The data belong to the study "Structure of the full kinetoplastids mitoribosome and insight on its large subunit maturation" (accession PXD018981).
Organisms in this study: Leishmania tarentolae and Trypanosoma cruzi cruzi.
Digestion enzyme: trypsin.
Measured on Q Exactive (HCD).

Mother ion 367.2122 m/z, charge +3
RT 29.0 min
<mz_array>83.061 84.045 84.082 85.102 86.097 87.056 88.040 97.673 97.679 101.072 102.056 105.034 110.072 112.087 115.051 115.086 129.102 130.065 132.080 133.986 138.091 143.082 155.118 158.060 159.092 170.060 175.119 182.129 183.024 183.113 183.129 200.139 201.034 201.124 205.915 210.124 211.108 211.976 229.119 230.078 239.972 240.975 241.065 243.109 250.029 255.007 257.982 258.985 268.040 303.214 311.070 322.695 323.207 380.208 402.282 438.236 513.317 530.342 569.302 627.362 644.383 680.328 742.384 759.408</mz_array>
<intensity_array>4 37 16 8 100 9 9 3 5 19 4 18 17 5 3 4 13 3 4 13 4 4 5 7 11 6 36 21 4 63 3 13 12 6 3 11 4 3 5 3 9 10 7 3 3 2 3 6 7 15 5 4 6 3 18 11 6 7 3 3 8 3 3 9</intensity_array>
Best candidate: QVLDNQVKR
Confidence in the match: confident, 99%
PTMs: none
Calculated monoisotopic mass: 1098.6146 Da
Error: +0.2 ppm
Protein match: Uncharacterized protein (LtaPh_0700700, A0A640K9E5)
Location: 182-190
Protein's organism: Leishmania tarentolae
Order taken from the database: Q1-L3
Matched peaks: imm(L/I) at 86.097; imm(Q-NH3) at 84.045; y1 at 175.119; a1 at 101.072; y3 at 402.282; imm(K-NH3) at 84.082; y2 at 303.214; a2 at 200.139; b4-H2O at 438.236; b2-H2O at 210.124; imm(N) at 87.056; y6 at 759.408; imm(D) at 88.040; y5 at 644.383; y4 at 530.342; b3-H2O at 323.207; y4-NH3 at 513.317; int. LD-CO at 201.124; int. LD at 229.119; imm(R-NH3) at 112.087; y5^2 at 322.695; b2-NH3 at 211.108; int. DN at 230.078; y6^2 at 380.208; y5-NH3 at 627.362; int. NQ at 243.109; y6-NH3 at 742.384; b6-H2O at 680.328